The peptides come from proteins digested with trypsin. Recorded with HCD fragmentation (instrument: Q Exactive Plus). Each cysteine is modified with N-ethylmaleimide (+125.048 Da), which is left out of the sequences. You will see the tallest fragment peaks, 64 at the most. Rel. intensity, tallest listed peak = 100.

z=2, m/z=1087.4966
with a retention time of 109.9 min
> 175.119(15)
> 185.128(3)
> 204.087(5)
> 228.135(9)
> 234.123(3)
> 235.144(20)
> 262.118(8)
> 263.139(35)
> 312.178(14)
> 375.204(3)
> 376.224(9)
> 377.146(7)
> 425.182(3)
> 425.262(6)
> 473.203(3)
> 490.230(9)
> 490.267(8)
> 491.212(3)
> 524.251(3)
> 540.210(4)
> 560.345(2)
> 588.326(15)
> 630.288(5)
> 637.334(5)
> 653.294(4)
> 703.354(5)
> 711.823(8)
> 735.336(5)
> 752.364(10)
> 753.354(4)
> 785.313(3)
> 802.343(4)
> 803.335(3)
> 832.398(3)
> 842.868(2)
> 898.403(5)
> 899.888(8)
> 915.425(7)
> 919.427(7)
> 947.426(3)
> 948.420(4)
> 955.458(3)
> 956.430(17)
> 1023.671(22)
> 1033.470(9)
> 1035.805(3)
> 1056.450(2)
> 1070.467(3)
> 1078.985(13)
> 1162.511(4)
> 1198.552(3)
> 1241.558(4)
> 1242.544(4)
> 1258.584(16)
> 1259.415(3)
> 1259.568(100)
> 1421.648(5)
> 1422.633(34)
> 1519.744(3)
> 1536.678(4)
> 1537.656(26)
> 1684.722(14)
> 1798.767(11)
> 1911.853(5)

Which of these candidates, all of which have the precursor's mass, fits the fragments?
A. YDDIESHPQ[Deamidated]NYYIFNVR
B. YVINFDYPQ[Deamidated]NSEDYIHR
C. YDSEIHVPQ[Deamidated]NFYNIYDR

B fits best.

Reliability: almost certain, 98%
Fragment matches: y10 = 1259.568; b2 = 263.139; y11 = 1422.633; y12 = 1537.656; a2 = 235.144; y15(2+) = 956.430; y4 = 588.326; y1 = 175.119; y2 = 312.178; y13 = 1684.722; p-17(2+) = 1078.985; y14 = 1798.767; b6 = 752.364; b3 = 376.224; internal IN = 228.135; internal INFD = 490.230; y8 = 1033.470; y14(2+) = 899.888; internal NF = 262.118; y11(2+) = 711.823; b4 = 490.267; y7 = 919.427; internal NFD = 377.146; b7 = 915.425; y3 = 425.262; b5 = 637.334; y5 = 703.354; b6-17 = 735.336; y15 = 1911.853; y10(2+) = 630.288; b7-17 = 898.403; y10-17 = 1242.544; y10-18 = 1241.558; y9 = 1162.511; internal NFDY = 540.210; internal INF = 375.204; y6 = 832.398; y15-18(2+) = 947.426; internal NF-28 = 234.123; y13(2+) = 842.868